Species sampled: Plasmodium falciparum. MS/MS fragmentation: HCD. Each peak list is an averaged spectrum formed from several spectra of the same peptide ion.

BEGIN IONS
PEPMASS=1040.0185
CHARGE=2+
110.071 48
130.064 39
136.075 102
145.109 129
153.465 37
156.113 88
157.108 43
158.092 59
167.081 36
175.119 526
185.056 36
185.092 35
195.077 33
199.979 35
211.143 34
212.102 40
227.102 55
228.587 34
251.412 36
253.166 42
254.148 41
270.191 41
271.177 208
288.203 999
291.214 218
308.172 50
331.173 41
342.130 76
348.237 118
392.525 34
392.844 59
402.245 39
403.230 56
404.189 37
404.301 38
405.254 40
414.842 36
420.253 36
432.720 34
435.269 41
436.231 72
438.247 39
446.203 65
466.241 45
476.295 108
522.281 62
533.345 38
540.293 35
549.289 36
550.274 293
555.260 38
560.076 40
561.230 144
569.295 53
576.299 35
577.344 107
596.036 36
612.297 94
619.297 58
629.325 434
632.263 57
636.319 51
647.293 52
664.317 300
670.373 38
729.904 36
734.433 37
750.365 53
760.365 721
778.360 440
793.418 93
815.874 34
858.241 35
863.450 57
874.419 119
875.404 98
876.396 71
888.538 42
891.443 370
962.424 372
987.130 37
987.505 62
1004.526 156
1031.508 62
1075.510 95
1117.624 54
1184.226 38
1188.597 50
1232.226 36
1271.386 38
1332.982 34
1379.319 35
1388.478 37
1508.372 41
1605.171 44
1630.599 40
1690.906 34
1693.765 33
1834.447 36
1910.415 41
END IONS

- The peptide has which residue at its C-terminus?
  R, arginine.

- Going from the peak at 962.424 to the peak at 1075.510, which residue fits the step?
  Gap 113.086: leucine or isoleucine (L/I), residue mass 113.084.

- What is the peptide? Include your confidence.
  [+144.1021]-YQNNNLLISDMPEDIR
Probability: 99%

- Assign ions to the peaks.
  imm(Y) = 136.08, cleaved tag = 145.11, y1-H2O = 157.11, y1-NH3 = 158.09, y1 = 175.12, int(PE) = 227.10, y2-H2O = 270.19, y2-NH3 = 271.18, y2 = 288.20, b1 = 308.17, int(PED) = 342.13, y3 = 403.23, b2 = 436.23, a3 = 522.28, b3 = 550.27, y5-NH3 = 612.30, y5 = 629.33, a4 = 636.32, b4-NH3 = 647.29, b4 = 664.32, a5 = 750.37, y6 = 760.37, b5 = 778.36, a6 = 863.45, b6-NH3 = 874.42, b6 = 891.44, y8 = 962.42, b7-NH3 = 987.51, b7 = 1004.53, p-NH3 2+ = 1031.51, y9 = 1075.51, y10 = 1188.60

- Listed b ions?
  b1, b2, b3, b4, b5, b6 and b7.